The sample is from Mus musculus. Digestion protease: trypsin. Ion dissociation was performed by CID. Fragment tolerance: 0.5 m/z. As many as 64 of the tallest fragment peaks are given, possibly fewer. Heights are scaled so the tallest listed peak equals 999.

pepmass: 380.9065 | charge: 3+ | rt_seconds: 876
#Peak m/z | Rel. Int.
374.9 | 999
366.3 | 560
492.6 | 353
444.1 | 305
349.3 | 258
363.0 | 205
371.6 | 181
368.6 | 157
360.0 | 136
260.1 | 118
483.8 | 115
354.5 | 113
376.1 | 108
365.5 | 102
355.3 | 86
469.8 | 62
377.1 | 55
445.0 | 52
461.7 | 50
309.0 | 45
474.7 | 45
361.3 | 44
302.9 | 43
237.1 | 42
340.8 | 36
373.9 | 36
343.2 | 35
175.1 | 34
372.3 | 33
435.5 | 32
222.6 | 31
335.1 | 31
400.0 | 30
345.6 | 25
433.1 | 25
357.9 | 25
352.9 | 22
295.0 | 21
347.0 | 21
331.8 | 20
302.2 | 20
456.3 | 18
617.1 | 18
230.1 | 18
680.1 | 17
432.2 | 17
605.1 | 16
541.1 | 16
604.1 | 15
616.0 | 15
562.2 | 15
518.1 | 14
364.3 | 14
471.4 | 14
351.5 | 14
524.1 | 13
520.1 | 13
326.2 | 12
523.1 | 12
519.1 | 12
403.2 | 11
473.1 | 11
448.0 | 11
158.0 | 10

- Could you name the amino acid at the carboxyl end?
  Arginine [R].

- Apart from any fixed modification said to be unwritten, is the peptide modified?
  Yes, the peptide is modified: a TMT 6/10/11-plex tag on the N-terminus.

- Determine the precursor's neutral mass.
  1139.698 Da, where the mass equals 3 times (m/z − 1.00728).

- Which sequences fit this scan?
  (tmt)-LTPRPATR (98%)

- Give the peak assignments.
  parent-H2O+++ (374.9); y4 or b2 (444.1); y6++ or b4++ (349.3); b7++ (483.8); b1 (343.2); y1 (175.1); y7++ (400.0)